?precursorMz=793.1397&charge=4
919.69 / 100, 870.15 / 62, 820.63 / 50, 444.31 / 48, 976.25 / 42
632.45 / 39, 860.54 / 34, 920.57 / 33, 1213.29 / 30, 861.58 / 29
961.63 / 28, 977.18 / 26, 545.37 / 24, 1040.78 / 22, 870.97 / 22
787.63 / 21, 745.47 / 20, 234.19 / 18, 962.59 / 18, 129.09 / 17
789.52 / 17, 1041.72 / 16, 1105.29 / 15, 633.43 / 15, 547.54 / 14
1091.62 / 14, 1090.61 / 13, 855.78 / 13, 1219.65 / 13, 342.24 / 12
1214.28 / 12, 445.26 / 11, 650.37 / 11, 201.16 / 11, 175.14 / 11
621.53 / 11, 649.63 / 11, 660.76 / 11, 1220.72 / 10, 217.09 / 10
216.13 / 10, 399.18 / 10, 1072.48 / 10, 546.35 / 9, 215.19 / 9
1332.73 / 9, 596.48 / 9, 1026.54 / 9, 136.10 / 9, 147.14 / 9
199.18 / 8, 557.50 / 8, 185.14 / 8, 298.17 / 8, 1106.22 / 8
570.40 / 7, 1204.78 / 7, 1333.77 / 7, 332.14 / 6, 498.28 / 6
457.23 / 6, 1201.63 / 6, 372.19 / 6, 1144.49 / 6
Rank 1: SKTHDGLSEASQGPEDVVIEETDLSTPLSK
How sure: 99%
Modified residues: none | Molecular formula: C133H217N35O54 | Calculated mass: 3168.5310 Da | Precursor mass error: -0.4 ppm | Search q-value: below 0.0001 | Protein match: APC membrane recruitment protein 1 (Amer1, Q7TS75) | Protein positions: 93-122 | Species: Mus musculus
Assigned peaks: 129.09 y1-H2O, 147.14 y1, 199.18 b2-NH3, 216.13 b2, 234.19 y2, 444.31 y4, 445.26 y4 13C, 545.37 y5, 546.35 y5 13C, 547.54 b16+++, 557.50 b11++, 621.53 b12++, 632.45 y6, 633.43 y6 13C, 745.47 y7, 820.63 b16++, 860.54 y8, 870.15 b17++, 919.69 b18++, 961.63 y9, 962.59 y9 13C, 976.25 b19++, 1026.54 b10, 1040.78 b20++, 1072.48 y20++, 1090.61 y10, 1105.29 b21++, 1201.63 y11-H2O, 1213.29 b23++, 1219.65 y11, 1220.72 y11 13C, 1332.73 y12, 1333.77 y12 13C

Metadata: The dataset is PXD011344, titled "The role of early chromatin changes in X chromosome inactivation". Sample: Mus musculus. The sample: strain: TX1072 female embryonic stem cell line or derived clone; material: embryonic stem cell nuclear extract; extract: anti-FLAG immunoprecipitation, on-bead digest. Enzyme: trypsin. Instrument = Orbitrap Fusion; fragmentation = HCD. MS2 resolution: low (0.5 m/z tolerance).